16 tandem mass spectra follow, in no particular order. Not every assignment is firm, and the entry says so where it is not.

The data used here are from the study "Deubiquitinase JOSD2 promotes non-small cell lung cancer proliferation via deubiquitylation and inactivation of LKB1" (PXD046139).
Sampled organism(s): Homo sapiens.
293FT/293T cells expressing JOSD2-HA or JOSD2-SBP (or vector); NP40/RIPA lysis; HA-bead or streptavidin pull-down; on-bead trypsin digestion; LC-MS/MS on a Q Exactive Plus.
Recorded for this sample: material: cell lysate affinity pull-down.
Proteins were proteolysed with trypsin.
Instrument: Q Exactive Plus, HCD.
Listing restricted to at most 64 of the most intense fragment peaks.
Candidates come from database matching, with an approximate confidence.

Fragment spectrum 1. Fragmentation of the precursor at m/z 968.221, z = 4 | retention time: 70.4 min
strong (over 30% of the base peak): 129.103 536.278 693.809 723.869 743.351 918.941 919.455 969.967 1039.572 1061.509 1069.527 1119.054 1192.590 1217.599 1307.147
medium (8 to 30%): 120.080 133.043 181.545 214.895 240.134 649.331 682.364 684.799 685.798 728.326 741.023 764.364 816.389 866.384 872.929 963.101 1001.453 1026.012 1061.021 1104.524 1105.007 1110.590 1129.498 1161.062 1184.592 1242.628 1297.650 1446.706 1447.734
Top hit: EKPQC(cam)VQNC(cam)IEVFVSLTNFEPVLHEC(cam)HVTQAR selected as M+1
Conf.: 60%
What each peak is: 120.080 imm. F | 133.043 imm. C(cam) | 240.134 b2-H2O+ | 684.799 b11-H2O++ | 693.809 b11++ | 723.869 y12++ | 743.351 b12++ | 918.941 y15++ | 1026.012 y17++ | 1061.021 y18-NH3++ | 1069.527 y18++ | 1119.054 y19++ | 1192.590 y20++ | 1297.650 y22-H2O++ | 1446.706 y12+

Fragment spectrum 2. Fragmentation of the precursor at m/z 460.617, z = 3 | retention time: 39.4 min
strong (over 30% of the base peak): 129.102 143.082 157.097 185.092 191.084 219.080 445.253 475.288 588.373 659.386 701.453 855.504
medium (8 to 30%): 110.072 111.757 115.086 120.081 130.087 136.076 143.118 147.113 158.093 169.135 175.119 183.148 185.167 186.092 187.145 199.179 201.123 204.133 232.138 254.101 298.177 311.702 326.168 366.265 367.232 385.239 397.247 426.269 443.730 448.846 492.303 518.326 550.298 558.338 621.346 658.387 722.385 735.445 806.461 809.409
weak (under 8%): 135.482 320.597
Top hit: (+26)-SALVKPVTINVGR
Conf.: 85%
What each peak is: 157.097 a2+ | 158.093 y1-NH3+ | 175.119 y1+ | 185.092 b2+ | 232.138 y2+ | 298.177 b3+ | 311.702 b6++ | 397.247 b4+ | 426.269 KPVT internal | 445.253 y4+ | 492.303 y9++ | 558.338 y5+ | 659.386 y6+ | 855.504 y8+

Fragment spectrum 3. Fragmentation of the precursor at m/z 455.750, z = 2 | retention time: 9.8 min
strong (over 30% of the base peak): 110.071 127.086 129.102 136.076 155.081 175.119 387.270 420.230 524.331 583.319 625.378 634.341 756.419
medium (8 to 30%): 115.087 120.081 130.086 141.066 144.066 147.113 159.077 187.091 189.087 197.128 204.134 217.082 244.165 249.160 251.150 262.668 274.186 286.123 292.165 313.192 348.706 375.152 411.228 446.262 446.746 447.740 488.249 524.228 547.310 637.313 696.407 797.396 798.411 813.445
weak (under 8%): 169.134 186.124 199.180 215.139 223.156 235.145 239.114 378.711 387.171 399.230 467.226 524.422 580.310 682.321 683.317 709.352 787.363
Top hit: (+26)-AGMTHIVR
Conf.: 85%
What each peak is: 110.071 imm. H | 127.086 a2+ | 155.081 b2+ | 175.119 y1+ | 223.156 HI-CO internal | 239.114 TH internal | 251.150 HI internal | 262.668 y4++ | 274.186 y2+ | 286.123 b3+ | 313.192 y5++ | 378.711 y6++ | 387.171 b4+ | 387.270 y3+ | 446.746 prec-H2O++ | 524.228 b5+ | 524.331 y4+ | 625.378 y5+ | 637.313 b6+ | 756.419 y6+ | 813.445 y7+

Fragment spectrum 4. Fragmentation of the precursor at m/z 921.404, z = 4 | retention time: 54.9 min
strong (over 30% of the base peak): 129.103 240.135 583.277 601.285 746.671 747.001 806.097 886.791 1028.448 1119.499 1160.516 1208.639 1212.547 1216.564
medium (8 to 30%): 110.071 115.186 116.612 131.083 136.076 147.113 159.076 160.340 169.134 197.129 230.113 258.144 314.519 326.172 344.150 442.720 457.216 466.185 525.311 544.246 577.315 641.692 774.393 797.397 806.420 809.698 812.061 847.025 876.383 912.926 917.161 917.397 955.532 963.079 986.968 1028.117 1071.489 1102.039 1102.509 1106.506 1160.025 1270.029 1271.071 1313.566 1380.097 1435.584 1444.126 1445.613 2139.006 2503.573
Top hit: EKEDVPVEMSN(deam)GEPGC(cam)HYFEQLHYNDMWLK
Conf.: 90%
What each peak is: 110.071 imm. H | 129.103 y1-H2O+ | 136.076 imm. Y | 147.113 y1+ | 240.135 b2-H2O+ | 258.144 b2+ | 326.172 PVE internal | 544.246 PVEMS internal | 577.315 y4+ | 583.277 b5-H2O+ | 601.285 b5+ | 746.671 y17+++ | 747.001 y17+++ isotope | 797.397 b7+ | 847.025 y20+++ | 917.161 prec-NH3++++ | 1028.117 y25+++ | 1028.448 y25+++ isotope | 1106.506 y8+ | 1119.499 y17++ | 1212.547 y19++ | 1270.029 y20++ | 1313.566 y21++ | 1445.613 b13+

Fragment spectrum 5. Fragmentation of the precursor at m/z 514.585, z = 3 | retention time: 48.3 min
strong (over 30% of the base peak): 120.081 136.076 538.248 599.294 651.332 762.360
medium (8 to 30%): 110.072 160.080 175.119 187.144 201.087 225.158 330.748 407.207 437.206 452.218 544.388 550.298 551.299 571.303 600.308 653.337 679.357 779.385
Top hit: AHGSVFYQIMTMR selected as M+1
Conf.: 99%
What each peak is: 110.072 imm. H | 120.081 imm. F | 136.076 imm. Y | 175.119 y1+ | 407.207 y3+ | 538.248 y4+ | 571.303 a6+ | 599.294 b6+ | 651.332 y5+ | 762.360 b7+ | 779.385 y6+

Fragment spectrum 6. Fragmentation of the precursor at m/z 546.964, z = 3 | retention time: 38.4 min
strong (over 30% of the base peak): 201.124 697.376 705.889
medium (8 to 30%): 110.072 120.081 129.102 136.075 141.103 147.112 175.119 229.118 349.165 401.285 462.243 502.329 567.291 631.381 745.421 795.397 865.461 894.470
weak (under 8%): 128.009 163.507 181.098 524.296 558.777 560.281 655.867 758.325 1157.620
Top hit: DLPRPSEVNETILR
Conf.: 99%
What each peak is: 175.119 y1+ | 201.124 a2+ | 229.118 b2+ | 401.285 y3+ | 502.329 y4+ | 560.281 b10-H2O++ | 567.291 PRPSE internal | 631.381 y5+ | 697.376 y12-NH3++ | 705.889 y12++ | 745.421 y6+ | 795.397 b7+ | 894.470 b8+ | 1157.620 y10+

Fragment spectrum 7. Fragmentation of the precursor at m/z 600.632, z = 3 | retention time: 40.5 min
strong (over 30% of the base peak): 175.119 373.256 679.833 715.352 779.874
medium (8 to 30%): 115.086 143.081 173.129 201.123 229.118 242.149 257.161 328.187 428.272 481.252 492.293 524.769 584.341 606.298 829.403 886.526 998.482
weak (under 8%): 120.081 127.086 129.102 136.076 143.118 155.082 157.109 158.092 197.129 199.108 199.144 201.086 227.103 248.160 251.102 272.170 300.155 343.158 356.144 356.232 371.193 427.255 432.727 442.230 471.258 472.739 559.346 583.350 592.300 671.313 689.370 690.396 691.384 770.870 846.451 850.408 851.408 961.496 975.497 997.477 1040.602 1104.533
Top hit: AAVEAFYSPPSHDRPR
Conf.: 99%
What each peak is: 115.086 a2+ | 120.081 imm. F | 136.076 imm. Y | 143.081 b2+ | 157.109 y1-H2O+ | 158.092 y1-NH3+ | 175.119 y1+ | 201.086 EA internal | 201.123 VE-CO internal | 229.118 VE internal | 242.149 b3+ | 251.102 YS internal | 272.170 y2+ | 300.155 AVE internal | 371.193 b4+ | 428.272 y3+ | 432.727 y7++ | 442.230 b5+ | 472.739 y8-NH3++ | 481.252 y8++ | 524.769 y9++ | 606.298 y10++ | 679.833 y11++ | 715.352 y12++ | 770.870 y13-H2O++ | 779.874 y13++ | 829.403 y14++ | 961.496 y8+

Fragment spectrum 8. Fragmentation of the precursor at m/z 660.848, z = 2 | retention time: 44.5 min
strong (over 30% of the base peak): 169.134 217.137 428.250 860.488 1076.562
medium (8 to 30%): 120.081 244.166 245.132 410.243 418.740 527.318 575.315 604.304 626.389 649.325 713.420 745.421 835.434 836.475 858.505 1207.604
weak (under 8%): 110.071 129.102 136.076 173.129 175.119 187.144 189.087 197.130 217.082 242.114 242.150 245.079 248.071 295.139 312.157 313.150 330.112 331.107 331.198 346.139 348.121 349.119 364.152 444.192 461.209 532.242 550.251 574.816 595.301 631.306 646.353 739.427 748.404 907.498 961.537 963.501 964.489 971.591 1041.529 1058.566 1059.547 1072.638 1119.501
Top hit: IMN(deam)TFSVVPSPK
Conf.: 99%
What each peak is: 120.081 imm. F | 129.102 y1-H2O+ | 169.134 VP-CO internal | 189.087 N(deam)T-CO internal | 197.130 VP internal | 217.082 N(deam)T internal | 217.137 a2+ | 244.166 y2+ | 245.132 b2+ | 330.112 MN(deam)T-H2O internal | 331.198 y3+ | 346.139 N(deam)TF-H2O internal | 348.121 MN(deam)T internal | 364.152 N(deam)TF internal | 410.243 y4-H2O+ | 428.250 y4+ | 461.209 b4+ | 527.318 y5+ | 595.301 y11-H2O++ | 604.304 y11++ | 626.389 y6+ | 713.420 y7+ | 860.488 y8+ | 961.537 y9+ | 1076.562 y10+ | 1207.604 y11+

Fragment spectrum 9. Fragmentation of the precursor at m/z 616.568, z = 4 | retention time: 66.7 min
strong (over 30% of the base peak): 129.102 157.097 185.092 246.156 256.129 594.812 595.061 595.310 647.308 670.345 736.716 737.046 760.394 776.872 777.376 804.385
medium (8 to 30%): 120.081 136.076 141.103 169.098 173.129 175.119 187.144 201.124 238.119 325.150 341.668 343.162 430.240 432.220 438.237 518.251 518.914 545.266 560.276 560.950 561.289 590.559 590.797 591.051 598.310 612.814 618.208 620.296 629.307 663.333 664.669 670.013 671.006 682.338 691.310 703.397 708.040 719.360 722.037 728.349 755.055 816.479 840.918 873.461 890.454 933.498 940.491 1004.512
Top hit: no reliable match

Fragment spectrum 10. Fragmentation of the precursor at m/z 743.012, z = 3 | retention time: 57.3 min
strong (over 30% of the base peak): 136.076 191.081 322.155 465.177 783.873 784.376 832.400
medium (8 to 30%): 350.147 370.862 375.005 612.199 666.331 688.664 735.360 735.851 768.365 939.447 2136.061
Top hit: YWDVPPPGFEHITPMQYK + a sodium ion in place of a proton (+21.982 Da) (site open)
Conf.: 40%
What each peak is: 136.076 imm. Y | 322.155 a2+ | 350.147 b2+ | 465.177 b3+ | 666.331 y5+ | 688.664 y17+++ | 783.873 y13++ | 784.376 y13++ isotope | 832.400 y14++ | 939.447 y16++

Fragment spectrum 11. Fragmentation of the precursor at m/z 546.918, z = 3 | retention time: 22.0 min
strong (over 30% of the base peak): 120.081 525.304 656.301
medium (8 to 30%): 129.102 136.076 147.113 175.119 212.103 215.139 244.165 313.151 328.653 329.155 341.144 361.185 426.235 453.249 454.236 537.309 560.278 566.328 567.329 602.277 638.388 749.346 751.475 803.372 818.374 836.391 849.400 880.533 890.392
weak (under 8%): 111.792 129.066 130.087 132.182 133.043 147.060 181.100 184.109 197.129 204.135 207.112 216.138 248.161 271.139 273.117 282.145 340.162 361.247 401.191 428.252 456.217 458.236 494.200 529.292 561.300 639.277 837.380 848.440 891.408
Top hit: KSEQEFSFDT(-h2o)PADR
Conf.: 65%
Lower-ranked matches: KSEQEFSFD(-h2o)TPADR 25%
Positional isomers that this scan does not fully resolve.
What each peak is for the first candidate: 120.081 imm. F | 175.119 y1+ | 216.138 b2+ | 271.139 y5++ | 273.117 y2-NH3+ | 328.653 y6++ | 361.185 y3+ | 456.217 b4-NH3+ | 458.236 y4+ | 602.277 b5+ | 639.277 y6-NH3+ | 656.301 y6+ | 749.346 b6+ | 803.372 y7+ | 818.374 b7-H2O+ | 836.391 b7+ | 890.392 y8+

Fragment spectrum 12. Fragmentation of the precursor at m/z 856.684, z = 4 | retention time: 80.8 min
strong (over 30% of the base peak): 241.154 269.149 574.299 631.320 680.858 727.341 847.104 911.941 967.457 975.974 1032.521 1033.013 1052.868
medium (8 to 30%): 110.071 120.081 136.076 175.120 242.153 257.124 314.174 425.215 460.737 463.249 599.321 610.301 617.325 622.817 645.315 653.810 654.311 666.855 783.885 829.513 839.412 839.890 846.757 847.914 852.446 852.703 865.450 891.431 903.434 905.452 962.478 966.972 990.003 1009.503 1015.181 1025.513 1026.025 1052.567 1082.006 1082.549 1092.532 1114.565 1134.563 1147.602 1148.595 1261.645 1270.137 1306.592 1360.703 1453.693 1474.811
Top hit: (+26)-LELC(cam)AVHALNNVLQQQLFSQEAADEIC(cam)KR
Conf.: 30%
What each peak is: 110.071 imm. H | 120.081 imm. F | 175.120 y1+ | 241.154 a2+ | 242.153 LQ internal | 257.124 QQ internal | 269.149 b2+ | 425.215 b7++ | 460.737 b8++ | 463.249 y3+ | 574.299 b10++ | 610.301 y10++ | 622.817 b11-NH3++ | 631.320 b11++ | 653.810 y11++ | 654.311 y11++ isotope | 680.858 b12++ | 727.341 y12++ | 783.885 y13++ | 839.412 y14-NH3++ | 847.914 y14++ | 865.450 b15++ | 891.431 y7+ | 903.434 y15-NH3++ | 911.941 y15++ | 962.478 y8+ | 966.972 y16-H2O++ | 967.457 y16-NH3++ | 975.974 y16++ | 1032.521 y17++ | 1147.602 b10+ | 1261.645 b11+ | 1306.592 y11+ | 1360.703 b12+ | 1453.693 y12+

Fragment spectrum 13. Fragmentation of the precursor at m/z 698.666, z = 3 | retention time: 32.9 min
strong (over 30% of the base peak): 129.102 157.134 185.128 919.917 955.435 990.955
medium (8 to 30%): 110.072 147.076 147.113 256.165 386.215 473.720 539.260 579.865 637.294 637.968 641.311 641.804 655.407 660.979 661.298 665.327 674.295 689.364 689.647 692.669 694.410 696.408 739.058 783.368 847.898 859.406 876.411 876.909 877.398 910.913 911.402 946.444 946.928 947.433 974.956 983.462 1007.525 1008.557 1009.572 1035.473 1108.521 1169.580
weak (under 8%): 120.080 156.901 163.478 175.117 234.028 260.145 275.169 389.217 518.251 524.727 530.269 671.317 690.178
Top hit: LAASGEGGLQELSGHFENQK with a sodium ion in place of a proton (+21.982 Da); the site is not settled
Conf.: 90%
What each peak is: 110.072 imm. H | 120.080 imm. F | 129.102 y1-H2O+ | 147.113 y1+ | 157.134 a2+ | 185.128 b2+ | 256.165 b3+ | 275.169 y2+ | 389.217 y3+ | 473.720 y8++ | 518.251 y4+ | 530.269 y9++ | 637.294 y18+++ | 661.298 y11-NH3++ | 665.327 y5+ | 692.669 prec-H2O+++ | 783.368 y14++ | 847.898 y15++ | 859.406 y7+ | 876.411 y16++ | 876.909 y16++ isotope | 910.913 y17-H2O++ | 911.402 y17-NH3++ | 919.917 y17++ | 946.444 y8+ | 946.928 y18-NH3++ | 955.435 y18++ | 990.955 y19++ | 1035.473 b11+

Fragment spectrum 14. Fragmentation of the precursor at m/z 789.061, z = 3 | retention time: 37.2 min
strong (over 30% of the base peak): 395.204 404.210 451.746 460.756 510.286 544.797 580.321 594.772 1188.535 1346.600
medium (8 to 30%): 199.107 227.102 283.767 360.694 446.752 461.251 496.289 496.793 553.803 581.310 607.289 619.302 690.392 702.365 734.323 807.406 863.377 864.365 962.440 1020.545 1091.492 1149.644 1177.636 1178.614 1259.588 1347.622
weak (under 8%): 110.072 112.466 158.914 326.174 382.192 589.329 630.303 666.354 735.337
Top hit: DRPTHLSLVSAPEVEDDSLER
Conf.: 99%
What each peak is: 110.072 imm. H | 199.107 PT internal | 227.102 PE internal | 326.174 PEV internal | 360.694 b6++ | 395.204 b7-H2O++ | 404.210 b7++ | 451.746 b8-H2O++ | 460.756 b8++ | 510.286 b9++ | 544.797 b10-H2O++ | 553.803 b10++ | 580.321 b11-H2O++ | 589.329 b11++ | 594.772 y10++ | 607.289 b5+ | 619.302 y5+ | 630.303 y11++ | 702.365 b13++ | 734.323 y6+ | 807.406 b7+ | 863.377 y7+ | 962.440 y8+ | 1091.492 y9+ | 1149.644 a11+ | 1177.636 b11+ | 1188.535 y10+ | 1259.588 y11+ | 1346.600 y12+

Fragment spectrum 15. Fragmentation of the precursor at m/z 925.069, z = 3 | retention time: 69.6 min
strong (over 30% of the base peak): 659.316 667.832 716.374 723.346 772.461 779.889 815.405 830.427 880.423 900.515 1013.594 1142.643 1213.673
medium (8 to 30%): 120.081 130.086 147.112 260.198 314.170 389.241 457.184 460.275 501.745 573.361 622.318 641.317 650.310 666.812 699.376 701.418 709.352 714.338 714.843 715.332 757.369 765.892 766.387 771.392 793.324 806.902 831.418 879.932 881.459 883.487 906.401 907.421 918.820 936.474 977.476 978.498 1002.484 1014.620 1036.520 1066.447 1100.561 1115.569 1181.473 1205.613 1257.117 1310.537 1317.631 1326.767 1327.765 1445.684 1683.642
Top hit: C(pyrocam)LEGHGGVLC(cam)DEEEDLFNPC(cam)QAIK
Conf.: 65%
What each peak is: 120.081 imm. F | 130.086 y1-NH3+ | 147.112 y1+ | 260.198 y2+ | 457.184 PC(cam)QA internal | 659.316 y11-NH3++ | 667.832 y11++ | 716.374 y6+ | 723.346 y12-H2O++ | 793.324 b8+ | 830.427 y7+ | 906.401 b9+ | 977.476 y8+ | 1066.447 b10+ | 1181.473 b11+ | 1205.613 y10+ | 1310.537 b12+ | 1317.631 y11-NH3+ | 1445.684 y12-H2O+ | 1683.642 b15+

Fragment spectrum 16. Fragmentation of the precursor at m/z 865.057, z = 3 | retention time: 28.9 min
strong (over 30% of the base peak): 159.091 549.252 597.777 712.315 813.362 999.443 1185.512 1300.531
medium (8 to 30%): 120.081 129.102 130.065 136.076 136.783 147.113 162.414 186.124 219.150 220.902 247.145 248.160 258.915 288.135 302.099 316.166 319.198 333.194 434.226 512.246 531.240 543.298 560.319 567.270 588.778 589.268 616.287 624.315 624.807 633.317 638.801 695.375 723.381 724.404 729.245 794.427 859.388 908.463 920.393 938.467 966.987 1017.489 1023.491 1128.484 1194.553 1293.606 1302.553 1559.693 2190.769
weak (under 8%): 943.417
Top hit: VFK(cam)QYANDNGVDGEWTYDDATK
Conf.: 45%
Lower-ranked matches: (cam)-VFKQYANDNGVDGEWTYDDATK 30%
Positional isomers that this scan does not fully resolve.
What each peak is for the first candidate: 120.081 imm. F | 129.102 y1-H2O+ | 136.076 imm. Y | 147.113 y1+ | 159.091 imm. W | 219.150 a2+ | 247.145 b2+ | 248.160 y2+ | 288.135 WT internal | 302.099 DGE internal | 319.198 y3+ | 333.194 FK(cam) internal | 434.226 y4+ | 512.246 b8++ | 531.240 y5-H2O+ | 543.298 b4-NH3+ | 549.252 y5+ | 560.319 b4+ | 588.778 b10-H2O++ | 589.268 b10-NH3++ | 597.777 b10++ | 624.315 FK(cam)QY internal | 638.801 b11-NH3++ | 712.315 y6+ | 723.381 b5+ | 794.427 b6+ | 813.362 y7+ | 859.388 prec-NH3+++ | 908.463 b7+ | 999.443 y8+ | 1023.491 b8+ | 1128.484 y9+ | 1185.512 y10+ | 1194.553 b10+ | 1300.531 y11+